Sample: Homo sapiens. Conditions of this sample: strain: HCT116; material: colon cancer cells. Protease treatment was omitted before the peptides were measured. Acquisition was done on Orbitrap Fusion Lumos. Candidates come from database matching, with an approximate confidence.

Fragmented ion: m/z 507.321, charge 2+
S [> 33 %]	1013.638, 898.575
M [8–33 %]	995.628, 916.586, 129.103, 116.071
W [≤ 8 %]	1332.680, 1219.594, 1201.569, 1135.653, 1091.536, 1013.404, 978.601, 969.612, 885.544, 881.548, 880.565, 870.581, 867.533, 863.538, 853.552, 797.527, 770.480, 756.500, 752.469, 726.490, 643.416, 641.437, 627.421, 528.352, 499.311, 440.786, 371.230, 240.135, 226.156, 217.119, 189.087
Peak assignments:
m/z 116.07: y1
m/z 217.12: y2
m/z 643.42: y6
m/z 756.50: y7
m/z 885.54: y8
m/z 371.23: b3
m/z 627.42: b5
m/z 726.49: b6
m/z 797.53: b7
m/z 898.58: b8
m/z 867.53: y8-18
m/z 240.14: b2-18
m/z 880.57: b8-18
m/z 881.55: b8-17
m/z 440.79: b8-18^2
m/z 870.58: a8
m/z 1013.64: parent
Peptide matches:
  KEIKKVATP (high, 99%)
Modifications: none | Chemical formula: C46H84N12O13 | Explained intensity: 75% | Bonds covered: 7 of 8 | Protein: Histone H1.0 (H1-0, P07305) | Location: 112-120 | Species: Homo sapiens | Measured neutral mass: 1012.627 Da | Residues whose order the peaks leave open: none